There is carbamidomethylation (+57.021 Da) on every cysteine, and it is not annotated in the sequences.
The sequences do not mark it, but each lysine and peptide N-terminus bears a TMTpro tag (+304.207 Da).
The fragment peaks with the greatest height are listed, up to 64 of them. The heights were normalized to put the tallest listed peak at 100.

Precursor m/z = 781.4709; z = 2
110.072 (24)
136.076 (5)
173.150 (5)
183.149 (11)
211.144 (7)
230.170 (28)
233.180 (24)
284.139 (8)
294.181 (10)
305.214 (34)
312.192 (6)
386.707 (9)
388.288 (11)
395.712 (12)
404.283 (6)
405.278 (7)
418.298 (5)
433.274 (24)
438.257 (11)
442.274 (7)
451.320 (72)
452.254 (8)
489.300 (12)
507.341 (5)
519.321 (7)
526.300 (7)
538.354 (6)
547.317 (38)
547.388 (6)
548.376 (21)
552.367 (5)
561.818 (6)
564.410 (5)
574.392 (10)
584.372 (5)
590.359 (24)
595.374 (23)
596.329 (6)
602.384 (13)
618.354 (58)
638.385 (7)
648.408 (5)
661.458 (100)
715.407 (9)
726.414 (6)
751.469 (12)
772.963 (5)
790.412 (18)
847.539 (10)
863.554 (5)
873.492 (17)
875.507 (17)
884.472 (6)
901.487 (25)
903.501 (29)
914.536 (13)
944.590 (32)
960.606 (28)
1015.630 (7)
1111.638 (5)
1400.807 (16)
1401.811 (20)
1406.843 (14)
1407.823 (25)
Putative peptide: QNAPWPLK, probability 99%
Formula: C61[13C]14H118N14[15N]4O17 | Monoisotopic mass: 1560.9273 Da | Mass error: -0.1 ppm | Source protein: Unconventional myosin-IXb (MYO9B, Q13459) | Location: 1914-1921 | Organism: Homo sapiens | Order not shown by the fragments: none
Labelled peaks: 183.149 (int(PL-CO)) | 211.144 (int(PL)) | 284.139 (int(PW)) | 305.214 (intact tag) | 405.278 (a1) | 433.274 (b1) | 451.320 (y1) | 519.321 (a2) | 547.317 (b2) | 564.410 (y2) | 590.359 (a3) | 618.354 (b3) | 661.458 (y3) | 715.407 (b4) | 772.963 (p-NH3++) | 847.539 (y4) | 873.492 (a5) | 901.487 (b5) | 944.590 (y5) | 1015.630 (y6)

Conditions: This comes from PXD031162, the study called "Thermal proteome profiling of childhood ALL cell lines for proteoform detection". The sample derives from Homo sapiens. The sample: material: cells; health: childhood B cell precursor acute lymphoblastic leukemia; extract: soluble protein after heat treatment; fraction: 56. Cleaved with trypsin. The fragmentation method was HCD, and the measurements were made on Q Exactive HF.